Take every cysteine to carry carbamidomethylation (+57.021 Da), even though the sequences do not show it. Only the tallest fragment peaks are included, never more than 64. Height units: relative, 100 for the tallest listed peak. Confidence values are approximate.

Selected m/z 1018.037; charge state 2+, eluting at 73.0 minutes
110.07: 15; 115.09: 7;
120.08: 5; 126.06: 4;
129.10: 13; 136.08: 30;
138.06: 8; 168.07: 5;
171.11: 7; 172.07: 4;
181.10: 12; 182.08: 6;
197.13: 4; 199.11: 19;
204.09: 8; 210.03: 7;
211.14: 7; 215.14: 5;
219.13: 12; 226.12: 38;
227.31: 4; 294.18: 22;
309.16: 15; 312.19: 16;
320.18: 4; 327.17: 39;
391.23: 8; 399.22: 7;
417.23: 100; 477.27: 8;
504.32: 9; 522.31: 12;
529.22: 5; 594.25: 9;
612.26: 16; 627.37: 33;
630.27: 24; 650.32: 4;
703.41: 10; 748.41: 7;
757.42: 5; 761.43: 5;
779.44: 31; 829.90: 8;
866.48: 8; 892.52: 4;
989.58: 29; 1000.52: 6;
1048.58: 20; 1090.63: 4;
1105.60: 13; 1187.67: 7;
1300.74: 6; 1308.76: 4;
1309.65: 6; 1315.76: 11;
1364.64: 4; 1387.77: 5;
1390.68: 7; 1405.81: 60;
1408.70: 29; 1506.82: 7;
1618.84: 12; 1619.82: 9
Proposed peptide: SSEPQTPPAQKGTVPLPTIS [90%]
Modifications: none; Formula: C89H147N23O31; Calculated mass: 2034.0633 Da; Intensity explained: 50%; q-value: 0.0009; Protein: Microtubule-associated protein 1A (MAP1A, P78559); Protein's organism: Homo sapiens; Observed mass: 2034.059 Da; Cleavage: one end was not made by the enzyme; Residues the ladder does not order: S1-E3, P4-Q5, P8-T13, P15-L16, I19-S20
Identified fragments:
- y2, 219.13
- LPT-H2O internal, 294.18
- PQT-H2O internal, 309.16
- LPT internal, 312.19
- y3, 320.18
- PQT internal, 327.17
- y4-H2O, 399.22
- y4, 417.23
- b5, 529.22
- b6-H2O, 612.26
- y6, 627.37
- b6, 630.27
- y14^2, 703.41
- y17^2, 866.48
- y13, 1308.76
- b13, 1309.65
- b14-H2O, 1390.68
- y14, 1405.81
- b14, 1408.70
- b16, 1618.84

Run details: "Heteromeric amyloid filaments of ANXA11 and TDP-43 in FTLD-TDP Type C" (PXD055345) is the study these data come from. Source organism: Homo sapiens. Sample details: material: prefrontal cortex, sarkosyl-insoluble filament extract; clinical group: FTLD-TDP type C; extract: sarkosyl-insoluble, chymotrypsin digest; fraction: 3. Protease: chymotrypsin. Measured on Q Exactive Plus (HCD).